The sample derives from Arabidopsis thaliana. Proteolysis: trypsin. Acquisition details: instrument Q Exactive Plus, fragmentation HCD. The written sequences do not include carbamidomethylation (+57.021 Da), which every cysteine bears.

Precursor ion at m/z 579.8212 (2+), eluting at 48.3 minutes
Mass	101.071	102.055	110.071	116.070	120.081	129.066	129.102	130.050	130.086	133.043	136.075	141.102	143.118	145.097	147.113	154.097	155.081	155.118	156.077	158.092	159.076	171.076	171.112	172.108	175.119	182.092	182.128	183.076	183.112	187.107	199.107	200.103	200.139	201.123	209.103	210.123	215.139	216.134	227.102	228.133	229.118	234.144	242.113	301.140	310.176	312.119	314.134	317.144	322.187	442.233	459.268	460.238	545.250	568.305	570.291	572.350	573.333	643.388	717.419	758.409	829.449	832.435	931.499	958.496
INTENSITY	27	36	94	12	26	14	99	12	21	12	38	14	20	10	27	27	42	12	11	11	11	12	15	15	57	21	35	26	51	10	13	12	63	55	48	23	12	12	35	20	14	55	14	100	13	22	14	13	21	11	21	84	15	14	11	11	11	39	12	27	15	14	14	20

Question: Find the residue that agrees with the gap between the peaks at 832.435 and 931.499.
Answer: The gap comes to 99.064. The residue that fits is valine (V), residue mass 99.068.

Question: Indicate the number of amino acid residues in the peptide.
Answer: Its length is 11 residues.

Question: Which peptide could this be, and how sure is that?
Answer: QVVSTALPESK - 99%

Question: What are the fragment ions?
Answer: 147.113 (y1), 234.144 (y2), 460.238 (y4), 573.333 (y5), 832.435 (y8), 931.499 (y9), 228.133 (b2), 129.102 (y1-H2O), 130.086 (y1-NH3), 216.134 (y2-H2O), 442.233 (y4-H2O), 210.123 (b2-H2O), 310.176 (b3-NH3), 568.305 (b6-H2O), 101.071 (a1), 200.139 (a2), 314.134 (int. PES), 102.055 (immonium E)

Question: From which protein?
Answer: Clathrin heavy chain 1 (CHC1, Q0WNJ6), residues 987 to 997 (other genes whose proteins hold it: 3).

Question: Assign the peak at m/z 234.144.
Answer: The identity of the m/z 234.144 peak is y2: the last 2 residues (SK), charge 1+.

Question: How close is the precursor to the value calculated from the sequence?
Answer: Referenced to the computed m/z of 579.8219, the error is -1.2 ppm.